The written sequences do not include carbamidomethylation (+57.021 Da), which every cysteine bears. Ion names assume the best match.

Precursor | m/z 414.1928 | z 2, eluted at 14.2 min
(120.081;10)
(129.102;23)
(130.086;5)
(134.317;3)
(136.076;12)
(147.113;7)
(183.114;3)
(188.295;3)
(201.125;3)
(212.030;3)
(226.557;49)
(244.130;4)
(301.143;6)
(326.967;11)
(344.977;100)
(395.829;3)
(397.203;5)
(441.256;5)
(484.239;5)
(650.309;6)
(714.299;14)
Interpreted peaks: [(147.113, "y1 +K"), (397.203, "y3 +SY"), (484.239, "y4 +S"), (714.299, "y6 +DD"), (129.102, "y1-18"), (130.086, "y1-17"), (201.125, "a2"), (136.076, "imm. Y")]
Ranking: {"LDDSSYK": "confident"}
Monoisotopic mass: 826.3709 Da | Bond coverage: 4 of 6 | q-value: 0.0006 | Protein: Oligosaccharyl transferase subunit OST3/OST6 family (FOMPIDRAFT_1154953, S8EPV9)

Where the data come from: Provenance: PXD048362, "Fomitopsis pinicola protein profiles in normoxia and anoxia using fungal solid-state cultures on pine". In terms of species, the sample is from Fomitopsis pinicola. The proteins had been digested by trypsin. Instrument for these spectra: Orbitrap Exploris 480.